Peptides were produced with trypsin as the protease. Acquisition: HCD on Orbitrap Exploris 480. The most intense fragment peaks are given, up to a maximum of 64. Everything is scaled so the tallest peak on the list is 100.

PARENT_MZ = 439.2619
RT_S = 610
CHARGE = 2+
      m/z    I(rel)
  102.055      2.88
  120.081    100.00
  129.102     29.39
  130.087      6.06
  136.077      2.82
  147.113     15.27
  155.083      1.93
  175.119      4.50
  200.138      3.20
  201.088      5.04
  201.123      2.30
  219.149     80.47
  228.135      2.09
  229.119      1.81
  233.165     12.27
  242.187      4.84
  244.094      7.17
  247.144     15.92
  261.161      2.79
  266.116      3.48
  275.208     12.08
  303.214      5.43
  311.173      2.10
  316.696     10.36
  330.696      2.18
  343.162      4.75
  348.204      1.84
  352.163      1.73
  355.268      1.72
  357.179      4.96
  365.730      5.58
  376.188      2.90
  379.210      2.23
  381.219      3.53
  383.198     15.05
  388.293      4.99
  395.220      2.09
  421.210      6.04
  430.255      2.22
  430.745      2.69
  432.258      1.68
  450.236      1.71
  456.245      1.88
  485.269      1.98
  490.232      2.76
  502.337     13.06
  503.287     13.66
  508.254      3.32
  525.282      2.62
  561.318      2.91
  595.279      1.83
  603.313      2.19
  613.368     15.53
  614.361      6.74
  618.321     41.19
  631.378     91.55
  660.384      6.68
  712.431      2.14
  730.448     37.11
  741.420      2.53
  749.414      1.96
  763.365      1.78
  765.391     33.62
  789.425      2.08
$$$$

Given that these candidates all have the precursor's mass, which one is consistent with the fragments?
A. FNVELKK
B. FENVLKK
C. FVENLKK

Answer C: FVENLKK. The counts of b and y ions that match are 7 for A, 7 for B and 11 for C.

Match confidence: 99%
Labelled peaks: [(102.055, "imm(E)"), (120.081, "imm(F)"), (129.102, "y1-18"), (130.087, "y1-17"), (147.113, "y1"), (200.138, "int NL-28"), (201.123, "int VE-28"), (219.149, "a2"), (228.135, "int NL"), (229.119, "int VE"), (242.187, "int LK"), (244.094, "int EN"), (247.144, "b2"), (275.208, "y2"), (343.162, "int VEN"), (357.179, "int ENL"), (365.730, "y6^2"), (376.188, "b3"), (388.293, "y3"), (430.255, "p-18^2"), (430.745, "p-17^2"), (456.245, "int VENL"), (490.232, "b4"), (502.337, "y4"), (603.313, "b5"), (613.368, "y5-18"), (614.361, "y5-17"), (631.378, "y5"), (712.431, "y6-18"), (730.448, "y6")]